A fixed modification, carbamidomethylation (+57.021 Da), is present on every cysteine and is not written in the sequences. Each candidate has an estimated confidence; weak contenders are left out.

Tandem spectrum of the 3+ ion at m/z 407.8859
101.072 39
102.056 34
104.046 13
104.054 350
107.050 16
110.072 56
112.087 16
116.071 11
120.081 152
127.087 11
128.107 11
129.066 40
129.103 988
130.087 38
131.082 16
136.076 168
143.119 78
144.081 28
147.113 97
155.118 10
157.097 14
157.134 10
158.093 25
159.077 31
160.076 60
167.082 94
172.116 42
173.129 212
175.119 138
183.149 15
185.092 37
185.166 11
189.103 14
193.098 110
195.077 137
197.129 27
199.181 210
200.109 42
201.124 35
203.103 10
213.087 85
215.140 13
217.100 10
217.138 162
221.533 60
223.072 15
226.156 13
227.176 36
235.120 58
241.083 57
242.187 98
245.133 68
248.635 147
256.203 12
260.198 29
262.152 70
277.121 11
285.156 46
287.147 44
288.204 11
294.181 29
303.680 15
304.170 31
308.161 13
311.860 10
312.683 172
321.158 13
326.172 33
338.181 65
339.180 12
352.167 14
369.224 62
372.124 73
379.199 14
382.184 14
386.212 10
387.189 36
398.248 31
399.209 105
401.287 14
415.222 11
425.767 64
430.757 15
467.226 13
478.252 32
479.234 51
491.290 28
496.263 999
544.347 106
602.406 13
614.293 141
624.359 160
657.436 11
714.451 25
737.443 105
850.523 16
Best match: (pyro)-QEMLLKPHSR
Probability correct: 99%
Modifications: cyclisation to pyroglutamate on the N-terminus
Mass error: +1.9 ppm
Cleavages seen: 8 of 9
Protein: Glycerate kinase (GLYCTK, Q8IVS8)
Location: 126-135
Species: Homo sapiens
Residues whose order the peaks leave open: Q1-E2
Peak annotations:
101.072 → immonium Q
102.056 → immonium E
104.054 → immonium M
110.072 → immonium H
112.087 → immonium R-NH3
158.093 → y(1)-NH3
175.119 → y(1)
199.181 → LL-CO internal
200.109 → y(3)++
213.087 → a(2)
217.138 → ML-CO internal
223.072 → b(2)-H2O
226.156 → KP internal
227.176 → LL internal
235.120 → PH internal
241.083 → b(2)
242.187 → LK internal
245.133 → ML internal
248.635 → y(4)++
262.152 → y(2)
303.680 → y(5)-H2O++
304.170 → y(5)-NH3++
312.683 → y(5)++
369.224 → y(6)++
372.124 → b(3)
382.184 → y(3)-NH3
399.209 → y(3)
425.767 → y(7)++
478.252 → y(4)-H2O
479.234 → y(4)-NH3
491.290 → y(8)++
496.263 → y(4)
624.359 → y(5)
737.443 → y(6)
850.523 → y(7)

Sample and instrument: The biological source of the sample is Homo sapiens. Recorded for this sample: material: liver tissue; method: LC-MS/MS, Q Exactive HF. The proteins underwent trypsin digestion. Fragmentation technique: HCD.